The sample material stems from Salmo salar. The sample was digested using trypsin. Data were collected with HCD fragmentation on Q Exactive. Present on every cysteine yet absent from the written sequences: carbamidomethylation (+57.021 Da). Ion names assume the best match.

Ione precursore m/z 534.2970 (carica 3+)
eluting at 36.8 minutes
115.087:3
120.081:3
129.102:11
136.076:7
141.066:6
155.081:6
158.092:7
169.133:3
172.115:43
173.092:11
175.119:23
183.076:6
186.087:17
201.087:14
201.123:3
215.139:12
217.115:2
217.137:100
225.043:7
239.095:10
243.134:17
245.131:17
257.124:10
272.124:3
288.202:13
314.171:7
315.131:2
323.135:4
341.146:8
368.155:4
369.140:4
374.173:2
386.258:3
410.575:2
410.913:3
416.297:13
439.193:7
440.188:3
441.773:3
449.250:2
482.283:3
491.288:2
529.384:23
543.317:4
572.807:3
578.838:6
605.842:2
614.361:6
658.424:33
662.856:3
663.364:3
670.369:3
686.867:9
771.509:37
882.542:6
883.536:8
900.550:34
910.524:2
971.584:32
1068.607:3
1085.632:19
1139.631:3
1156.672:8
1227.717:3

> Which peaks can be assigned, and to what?
y1-NH3: 158.092
int(EA-CO): 173.092
y1: 175.119
int(EA-H2O): 183.076
int(AN): 186.087
int(EA): 201.087
int(LE-CO): 215.139
a2: 217.137
int(LE): 243.134
b2: 245.131
int(AAN): 257.124
int(EAA): 272.124
y2: 288.202
int(LEA): 314.171
int(NAE): 315.131
b3: 374.173
y6++: 386.258
y3: 416.297
y7-H2O++: 441.773
y4: 529.384
y9++: 543.317
y10++: 578.838
y11-NH3++: 605.842
y11++: 614.361
y5: 658.424
y12-NH3++: 670.369
y6: 771.509
y7-H2O: 882.542
y7: 900.550
y8: 971.584
y9-NH3: 1068.607
y9: 1085.632
y10-NH3: 1139.631
y10: 1156.672
y11: 1227.717

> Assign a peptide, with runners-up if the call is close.
MLEAANAELELKIR
ID confidence: 99%
Runners-up: none in contention

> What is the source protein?
Keratin, type I cytoskeletal 13 (LOC106564959, A0A1S3L844), residues 140 to 153; number of other genes with the same peptide: 2.